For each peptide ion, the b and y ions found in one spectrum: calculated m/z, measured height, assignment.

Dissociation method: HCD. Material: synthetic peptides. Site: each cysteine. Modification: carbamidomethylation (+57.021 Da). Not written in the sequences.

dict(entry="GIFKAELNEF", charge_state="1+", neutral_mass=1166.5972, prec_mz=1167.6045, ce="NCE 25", x=[171.113,295.129,318.181,409.172,446.276,517.313,522.256,646.356,722.336,759.440,850.430,873.483,997.499,1002.525], intensity=[2,1,14,2,17,58,2,79,6,100,24,33,32,71], assignment=["b2+","y2+","b3+","y3+","b4+","b5+","y4+","b6+","y6+","b7+","y7+","b8+","y8+","b9+"])

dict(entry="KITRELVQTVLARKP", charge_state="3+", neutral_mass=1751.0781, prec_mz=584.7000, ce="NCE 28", x=[116.071,242.186,292.698,342.232,371.235,392.756,400.267,420.769,456.785,471.304,484.798,535.322,562.861,584.388,641.398,683.456,754.967,755.957,784.504,812.499,819.015,840.530,912.562,968.589,1069.636], intensity=[22,4,5,5,3,5,2,10,6,18,17,18,3,100,3,14,2,16,21,12,13,8,6,4,3], assignment=["y1+","b2+","y5++","y6++","b6++","y7++","y3+","b7++","y8++","y4+","b8++","b9++","y10++","y5+","b11++","y6+","b13++","y13++","y7+","y14++","b14++","b7+","y8+","b8+","b9+"])

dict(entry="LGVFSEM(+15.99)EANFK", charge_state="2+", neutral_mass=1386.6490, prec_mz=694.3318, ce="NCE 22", x=[147.113,171.113,270.181,294.181,378.173,408.224,417.250,442.695,479.261,504.282,559.745,608.304,609.279,633.324,637.790,755.339,780.360,884.382,909.402,971.414,980.439,1094.482,1118.482,1217.551,1241.551,1274.572], intensity=[13,14,80,25,1,26,24,2,15,8,86,15,50,7,19,25,4,31,6,100,9,8,86,4,7,9], assignment=["y1+","b2+","b3+","y2+","y6++","y3+","b4+","y7++","y4+","b5+","y9++","y5+","y10++","b6+","y11++","y6+","b7+","y7+","b8+","y8+","b9+","b10+","y9+","y10+","b11+","y11+"])

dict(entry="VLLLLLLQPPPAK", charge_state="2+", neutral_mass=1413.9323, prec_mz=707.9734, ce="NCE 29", x=[147.113,213.160,326.244,412.255,439.328,509.308,552.412,665.496,750.451,863.535,976.619,1089.703,1202.787], intensity=[3,26,32,16,23,100,26,18,14,22,31,17,5], assignment=["y1+","b2+","b3+","y4+","b4+","y5+","b5+","b6+","y7+","y8+","y9+","y10+","y11+"])

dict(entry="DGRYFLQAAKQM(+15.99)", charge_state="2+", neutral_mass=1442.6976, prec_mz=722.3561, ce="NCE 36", x=[166.053,173.056,294.112,329.157,376.690,422.207,440.719,476.238,476.750,492.220,493.244,511.756,564.281,575.804,639.289,639.833,664.843,692.340,752.373,805.424,880.431,951.468,952.492,1022.505,1150.600,1278.659], intensity=[46,4,78,36,13,64,36,29,8,12,27,3,16,4,36,83,17,5,46,5,65,66,24,100,90,2], assignment=["y1+","b2+","y2+","b3+","b6++","y3+","b7++","b8++","y8++","b4+","y4+","b9++","y5+","b10++","b5+","b11++","y11++","y6+","b6+","y7+","b7+","b8+","y8+","b9+","b10+","b11+"])

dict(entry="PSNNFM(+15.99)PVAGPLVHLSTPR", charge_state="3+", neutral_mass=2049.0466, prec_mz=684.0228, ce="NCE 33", x=[175.119,185.092,272.172,299.135,355.701,373.219,405.235,413.178,460.251,461.777,510.303,538.814,560.246,573.336,574.333,623.867,672.393,707.282,710.394,739.366,745.911,809.463,819.445,839.424,876.467,922.547,933.488,974.440,977.004,1019.600,1031.462,1076.621,1147.658,1241.598,1246.727,1340.667,1343.779], intensity=[9,17,15,16,50,10,12,25,54,2,26,33,25,60,62,9,100,31,91,4,13,29,2,3,2,8,2,4,3,23,9,40,43,2,4,3,25], assignment=["y1+","b2+","y2+","b3+","y6++","y3+","y7++","b4+","y4+","y8++","y9++","y10++","b5+","y5+","y11++","y12++","y13++","b6+","y6+","b14++","y14++","y7+","y15++","b16++","y16++","y8+","y17++","b9+","y18++","y9+","b10+","y10+","y11+","b12+","y12+","b13+","y13+"])

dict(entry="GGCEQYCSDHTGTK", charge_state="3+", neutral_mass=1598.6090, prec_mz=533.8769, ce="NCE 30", x=[115.050,147.113,248.160,272.148,275.081,305.182,373.177,404.123,406.230,453.193,532.182,534.724,543.289,598.754,658.315,663.275,743.290,745.348,905.378,1068.442], intensity=[38,17,5,4,66,23,16,8,21,55,5,100,21,37,32,77,45,54,47,39], assignment=["b2+","y1+","y2+","y5++","b3+","y3+","y7++","b4+","y4+","y8++","b5+","y9++","y5+","y10++","y6+","y11++","y12++","y7+","y8+","y9+"])

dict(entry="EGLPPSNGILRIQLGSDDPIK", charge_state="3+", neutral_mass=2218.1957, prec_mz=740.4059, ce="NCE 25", x=[147.113,187.071,260.197,300.155,357.250,397.208,472.277,621.346,674.336,677.888,731.357,762.941,819.962,844.441,863.478,912.005,972.500], intensity=[13,50,5,38,42,6,13,11,8,11,20,18,9,6,13,100,4], assignment=["y1+","b2+","y2+","b3+","y3+","b4+","y4+","y11++","y6+","y12++","y7+","y14++","y15++","y8+","y16++","y17++","y9+"])

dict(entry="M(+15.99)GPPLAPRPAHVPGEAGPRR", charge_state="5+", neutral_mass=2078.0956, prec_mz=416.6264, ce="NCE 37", x=[175.119,205.064,278.669,280.488,302.117,343.191,371.701,420.228,469.762,485.294,499.611,523.290,556.331,560.985,593.336,622.336,685.374,700.387,742.395,839.448,1004.535], intensity=[20,4,26,11,3,4,26,100,7,3,4,5,5,8,4,5,2,4,5,11,10], assignment=["y1+","b2+","y5++","y8+++","b3+","y6++","y7++","y8++","y9++","y4+","y14+++","y15+++","y5+","y16+++","y17+++","y12++","y6+","y13++","y7+","y8+","b10+"])

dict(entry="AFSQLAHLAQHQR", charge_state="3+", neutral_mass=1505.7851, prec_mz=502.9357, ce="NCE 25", x=[175.119,219.113,303.178,306.145,440.236,445.241,480.760,537.302,547.287,568.295,601.331,618.325,639.332,644.847,718.381,752.416,889.475,960.512,1073.596], intensity=[1,10,1,2,2,2,8,10,1,3,8,1,3,100,9,2,1,1,1], assignment=["y1+","b2+","y2+","b3+","y3+","y7++","y8++","y9++","b5+","y4+","y10++","b6+","y5+","y11++","y12++","y6+","y7+","y8+","y9+"])

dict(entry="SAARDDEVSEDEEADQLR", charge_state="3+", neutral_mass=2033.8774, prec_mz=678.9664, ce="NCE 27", x=[159.076,175.119,288.203,373.159,416.262,422.693,466.209,488.223,530.731,531.289,588.244,596.260,602.326,616.269,652.766,717.287,731.368,745.311,844.380,860.411,931.412,975.438,1060.454,1104.480,1175.481,1191.512,1304.524], intensity=[9,27,17,11,21,9,17,5,4,57,19,6,93,11,9,8,69,82,100,34,36,53,19,15,20,21,7], assignment=["b2+","y1+","y2+","b7++","y3+","b8++","b9++","y8++","b10++","y4+","b11++","y10++","y5+","b6+","b12++","b13++","y6+","b7+","b8+","y7+","b9+","y8+","b10+","y9+","b11+","y10+","b12+"])

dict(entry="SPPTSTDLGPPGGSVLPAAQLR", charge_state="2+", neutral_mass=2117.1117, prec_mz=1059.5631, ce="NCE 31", x=[175.119,185.092,282.145,288.203,383.193,416.262,470.225,487.299,558.336,571.272,583.338,631.864,655.389,660.375,686.299,768.473,799.383,856.405,867.541,953.457,954.573,967.521,1011.595,1016.047,1068.616,1165.669,1262.722,1319.743,1350.654,1432.827,1463.738,1547.854,1648.902,1735.934,1836.981,1934.034], intensity=[7,23,6,5,14,4,3,5,2,4,4,40,55,1,12,15,16,19,5,2,5,4,7,25,9,25,100,96,1,28,3,13,8,8,4,13], assignment=["y1+","b2+","b3+","y2+","b4+","y3+","b5+","y4+","y5+","b6+","y12++","y13++","y6+","y14++","b7+","y7+","b8+","b9+","y8+","b10+","y9+","y20++","y10+","y21++","y11+","y12+","y13+","y14+","b15+","y15+","b16+","y16+","y17+","y18+","y19+","y20+"])

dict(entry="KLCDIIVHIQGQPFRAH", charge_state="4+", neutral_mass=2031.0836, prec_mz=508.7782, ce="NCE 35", x=[156.077,227.114,242.186,314.172,383.215,397.544,402.217,468.262,490.273,517.244,527.283,546.815,595.812,597.642,610.845,626.345,627.336,630.328,639.355,645.347,701.889,703.385,743.412,755.395,758.431,812.416,815.944,825.445,842.480,895.960,940.475,979.539,1053.559,1092.623], intensity=[86,4,4,38,8,6,2,3,39,17,12,7,28,8,10,3,100,27,15,13,10,5,17,4,7,18,9,3,19,6,17,8,11,4], assignment=["y1+","y2+","b2+","y5++","y3+","y10+++","b3+","y12+++","b8++","b4+","y9++","b9++","y10++","y15+++","b10++","b16+++","y5+","b5+","b11++","y11++","y12++","b12++","b6+","y6+","y13++","y7+","y14++","b14++","b7+","y15++","y8+","b8+","y9+","b9+"])

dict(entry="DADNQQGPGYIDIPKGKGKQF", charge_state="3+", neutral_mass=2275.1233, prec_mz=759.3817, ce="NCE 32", x=[166.086,187.071,294.145,302.098,416.141,422.240,445.266,479.261,501.808,544.200,559.322,607.356,615.864,664.378,672.258,697.396,725.906,774.433,792.473,802.943,866.973,889.525,1002.609,1117.636,1230.720], intensity=[6,32,10,22,24,5,28,10,10,20,6,6,12,25,4,8,12,54,8,100,13,97,23,23,13], assignment=["y1+","b2+","y2+","b3+","b4+","y3+","y8++","y4+","y9++","b5+","y10++","y5+","y11++","y6+","b6+","y12++","y13++","y14++","y7+","y15++","y16++","y8+","y9+","y10+","y11+"])